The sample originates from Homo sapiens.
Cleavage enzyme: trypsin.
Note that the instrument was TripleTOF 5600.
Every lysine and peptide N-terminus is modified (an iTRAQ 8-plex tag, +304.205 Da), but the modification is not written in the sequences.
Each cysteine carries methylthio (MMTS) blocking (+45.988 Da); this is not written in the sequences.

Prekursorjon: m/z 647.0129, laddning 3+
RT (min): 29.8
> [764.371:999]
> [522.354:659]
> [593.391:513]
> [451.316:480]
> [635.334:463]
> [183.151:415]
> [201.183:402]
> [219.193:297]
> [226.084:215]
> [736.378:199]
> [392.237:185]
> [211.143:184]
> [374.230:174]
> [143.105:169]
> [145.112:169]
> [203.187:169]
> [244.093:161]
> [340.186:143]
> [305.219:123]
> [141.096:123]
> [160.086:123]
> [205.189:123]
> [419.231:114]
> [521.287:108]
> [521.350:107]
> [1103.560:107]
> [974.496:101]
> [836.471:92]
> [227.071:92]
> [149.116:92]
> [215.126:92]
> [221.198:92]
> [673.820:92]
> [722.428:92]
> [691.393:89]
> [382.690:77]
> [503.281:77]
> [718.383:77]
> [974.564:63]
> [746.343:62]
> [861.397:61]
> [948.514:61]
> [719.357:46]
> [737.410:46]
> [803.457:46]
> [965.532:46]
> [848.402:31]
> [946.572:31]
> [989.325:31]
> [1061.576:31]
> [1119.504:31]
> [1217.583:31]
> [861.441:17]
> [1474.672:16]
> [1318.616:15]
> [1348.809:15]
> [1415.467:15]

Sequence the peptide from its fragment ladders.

With m/z 647.0129 and charge 3+, the precursor has a neutral mass of 1938.017 Da.

From a start of water plus a proton (19.018), the y ions read from the C-terminal end:
y1 451.316: +432.298 = K(+304.21)
y2 522.354: +71.038 = A
y3 593.391: +71.037 = A
y4 722.428: +129.037 = E
y5 836.471: +114.043 = N
y6 965.532: +129.061 = E
Between the last y ion and the whole peptide (MH+): 973.49 = a stretch of undetermined residues

b series, read from the N-terminus, beginning at a proton (1.007):
b2 521.287: +520.280 = perhaps D + T, or E + S, after taking off the terminal +304.21 (order unknown)
b3 635.334: +114.047 = N
b4 764.371: +129.037 = E
b5 861.441: +97.070 = P
b7 1103.560: +242.119 = perhaps E + L/I, or N + Q (order unknown)
b8 1217.583: +114.023 = N

Joining the ladders at b 861.441 and y 965.532: 113.06 = L/I

Putting the steps together: [520.280 Da]NEPLENEAAK. This is not a full sequence. I and L are not distinguished.

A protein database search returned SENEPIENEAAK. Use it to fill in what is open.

The gap of 520.280 is [+304.2054]-SE, calculated 520.280.
Peptide mass: 1938.016 Da (calculated).

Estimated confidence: almost certain, 99%
Interpreted peaks: int(PI) 211.143, int(EN-H2O) 226.084, int(EN) 244.093, int(EPI) 340.186, y1 451.316, b2-H2O 503.281, b2 521.287, y2 522.354, y3 593.391, b3 635.334, y4 722.428, a4 736.378, b4 764.371, y5 836.471, b5 861.441, y6 965.532, b6 974.496, y7-NH3 1061.576, b7 1103.560, b8 1217.583